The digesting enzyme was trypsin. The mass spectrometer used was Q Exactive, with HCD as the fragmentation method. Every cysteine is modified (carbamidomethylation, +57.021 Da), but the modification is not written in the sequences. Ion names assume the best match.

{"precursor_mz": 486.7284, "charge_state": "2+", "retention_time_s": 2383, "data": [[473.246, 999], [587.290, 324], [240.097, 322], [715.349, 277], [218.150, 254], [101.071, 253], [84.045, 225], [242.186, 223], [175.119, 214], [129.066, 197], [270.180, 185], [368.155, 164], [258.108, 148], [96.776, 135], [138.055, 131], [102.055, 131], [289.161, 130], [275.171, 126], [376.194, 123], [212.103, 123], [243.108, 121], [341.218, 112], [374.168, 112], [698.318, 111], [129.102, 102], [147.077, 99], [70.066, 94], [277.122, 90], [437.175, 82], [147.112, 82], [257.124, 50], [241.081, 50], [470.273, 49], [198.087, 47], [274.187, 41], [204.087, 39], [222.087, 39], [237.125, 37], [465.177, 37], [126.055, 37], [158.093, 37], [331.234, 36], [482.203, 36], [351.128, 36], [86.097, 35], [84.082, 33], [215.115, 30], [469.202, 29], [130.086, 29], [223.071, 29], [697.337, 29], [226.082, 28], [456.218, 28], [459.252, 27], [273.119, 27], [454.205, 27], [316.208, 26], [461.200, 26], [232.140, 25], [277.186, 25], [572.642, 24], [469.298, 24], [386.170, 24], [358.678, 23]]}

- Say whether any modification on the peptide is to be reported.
  Nope.

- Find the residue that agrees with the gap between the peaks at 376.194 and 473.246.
  The gap equals 97.052 and corresponds to proline (P), which has a residue mass of 97.053.

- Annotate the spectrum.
  y1 +R 175.119
y2 +G 232.140
y3 +G 289.161
y4 +S 376.194
y5 +P 473.246
y5^2+ 237.125
y6 +N 587.290
y7 +Q 715.349
b2 +EQ 258.108
b3 +Q 386.170
y1-NH3 158.093
y2-NH3 215.115
y5-NH3 456.218
y7-H2O 697.337
y7-NH3 698.318
b2-H2O 240.097
b2-NH3 241.081
b3-H2O 368.155
b4-H2O 482.203
a1 102.055
int(NP) 212.103
int(QN) 243.108
int(QQ) 257.124
immonium P 70.066
immonium E-H2O 84.045
immonium Q 101.071

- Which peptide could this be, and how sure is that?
  EQQNPSGGR (very strong)